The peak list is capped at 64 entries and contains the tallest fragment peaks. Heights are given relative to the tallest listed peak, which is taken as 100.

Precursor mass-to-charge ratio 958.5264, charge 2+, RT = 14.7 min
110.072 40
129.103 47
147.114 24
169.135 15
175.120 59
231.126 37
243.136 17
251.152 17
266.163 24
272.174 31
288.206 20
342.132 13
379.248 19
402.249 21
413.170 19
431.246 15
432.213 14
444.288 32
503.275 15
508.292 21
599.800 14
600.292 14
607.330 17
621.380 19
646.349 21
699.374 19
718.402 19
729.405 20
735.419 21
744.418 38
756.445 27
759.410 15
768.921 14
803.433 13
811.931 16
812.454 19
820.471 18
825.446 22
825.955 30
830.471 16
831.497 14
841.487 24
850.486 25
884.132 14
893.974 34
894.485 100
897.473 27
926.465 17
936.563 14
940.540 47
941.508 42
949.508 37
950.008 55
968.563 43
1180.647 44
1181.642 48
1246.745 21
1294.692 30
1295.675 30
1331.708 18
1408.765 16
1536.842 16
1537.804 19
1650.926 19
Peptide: KHLEIN[+0.9840]PDHSIIETLR
Confidence: 45%
Close rivals: n/a
What each peak is: 110.072: immonium H, 175.120: y1, 266.163: b2, 288.206: y2, 379.248: b3, 508.292: b4, 621.380: b5, 718.402: b6-H2O, 825.955: y14 2+, 831.497: y7, 894.485: y15 2+, 949.508: precursor-H2O 2+, 950.008: precursor-NH3 2+, 968.563: y8, 1180.647: y10, 1181.642: y10 M+1, 1295.675: y11, 1408.765: y12, 1537.804: y13

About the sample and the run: The sample was prepared from Homo sapiens. Sample conditions: strain: A375; material: cell lysate; treatment: RNA pulldown bait PURPL RNA; extract: RNA pulldown, in-gel trypsin digest. The digest was prepared with trypsin. Instrument: Orbitrap Fusion (fragmentation by HCD).